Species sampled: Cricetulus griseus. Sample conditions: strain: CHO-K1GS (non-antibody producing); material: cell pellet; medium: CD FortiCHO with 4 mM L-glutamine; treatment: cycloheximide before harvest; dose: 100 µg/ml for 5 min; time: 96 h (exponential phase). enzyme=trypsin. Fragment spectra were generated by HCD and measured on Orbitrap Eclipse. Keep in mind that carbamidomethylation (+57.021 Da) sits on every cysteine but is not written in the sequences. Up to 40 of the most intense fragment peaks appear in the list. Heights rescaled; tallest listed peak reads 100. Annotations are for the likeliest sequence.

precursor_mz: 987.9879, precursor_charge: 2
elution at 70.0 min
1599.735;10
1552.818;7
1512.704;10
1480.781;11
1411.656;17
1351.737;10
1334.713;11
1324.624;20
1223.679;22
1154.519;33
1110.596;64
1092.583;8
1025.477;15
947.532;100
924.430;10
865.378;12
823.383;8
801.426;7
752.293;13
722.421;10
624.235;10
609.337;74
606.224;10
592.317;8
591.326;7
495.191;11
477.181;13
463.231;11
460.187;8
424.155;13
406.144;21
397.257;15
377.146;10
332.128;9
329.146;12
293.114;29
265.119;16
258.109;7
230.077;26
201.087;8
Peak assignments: 397.26 -> y3, 609.34 -> y5, 722.42 -> y6, 947.53 -> y8, 1110.60 -> y9, 1223.68 -> y10, 1351.74 -> y11, 1480.78 -> y12, 293.11 -> b2, 424.16 -> b3, 495.19 -> b4, 624.24 -> b5, 752.29 -> b6, 865.38 -> b7, 591.33 -> y5-H2O, 1092.58 -> y9-H2O, 1334.71 -> y11-NH3, 406.14 -> b3-H2O, 477.18 -> b4-H2O, 606.22 -> b5-H2O, 265.12 -> a2, 201.09 -> internal-AE, 258.11 -> internal-EQ, 329.15 -> internal-AEQ, 332.13 -> internal-MAE, 460.19 -> internal-MAEQ, 463.23 -> internal-IPDH
Best candidate: EYMAEQIYPQIPDHLK
ID confidence: 99%
Monoisotopic mass: 1973.9557 Da
Mass error: +2.8 ppm
Matched intensity: 75%
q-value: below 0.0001
From protein: Squalene monooxygenase (Sqle, A0A8C2LVW3)
Observed mass: 1973.961 Da